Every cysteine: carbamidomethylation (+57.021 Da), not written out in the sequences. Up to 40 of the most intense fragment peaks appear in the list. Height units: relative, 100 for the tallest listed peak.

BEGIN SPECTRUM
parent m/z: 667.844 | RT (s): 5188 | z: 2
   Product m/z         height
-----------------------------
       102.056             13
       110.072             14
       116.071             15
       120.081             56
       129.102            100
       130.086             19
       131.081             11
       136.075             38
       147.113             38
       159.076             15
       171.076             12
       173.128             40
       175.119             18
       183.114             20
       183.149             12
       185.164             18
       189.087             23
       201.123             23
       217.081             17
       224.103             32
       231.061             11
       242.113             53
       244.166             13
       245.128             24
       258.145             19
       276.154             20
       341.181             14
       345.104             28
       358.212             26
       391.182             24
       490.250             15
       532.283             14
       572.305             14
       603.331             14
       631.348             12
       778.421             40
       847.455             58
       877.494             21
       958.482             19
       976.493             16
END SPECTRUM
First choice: ASTVEPFLVDEK
Assignment confidence: 99%
Elemental formula: C60H95N13O21 | Backbone bonds with an ion: 8 of 11 | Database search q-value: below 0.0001 | Species: Glycine max | Order taken from the database: A1-S2, T3-V4, P6-F7
Fragment ions: y1+ +K (147.113), y2+ +E (276.154), y3+ +D (391.182), y4+ +V (490.250), y5+ +L (603.331), y7+ +PF (847.455), y8+ +E (976.493), b2+ +AS (159.076), y1-H2O+ (129.102), y1-NH3+ (130.086), y2-H2O+ (258.145), y8-H2O+ (958.482), b3-H2O+ (242.113), b4-H2O+ (341.181), a2+ (131.081), PFL internal (358.212), PFLVD internal (572.305), imm. E (102.056), imm. F (120.081)

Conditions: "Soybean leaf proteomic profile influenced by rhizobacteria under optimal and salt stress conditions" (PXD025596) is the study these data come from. The biological material was derived from Glycine max. The protein sample was treated with trypsin for digestion. Measured on Q Exactive HF.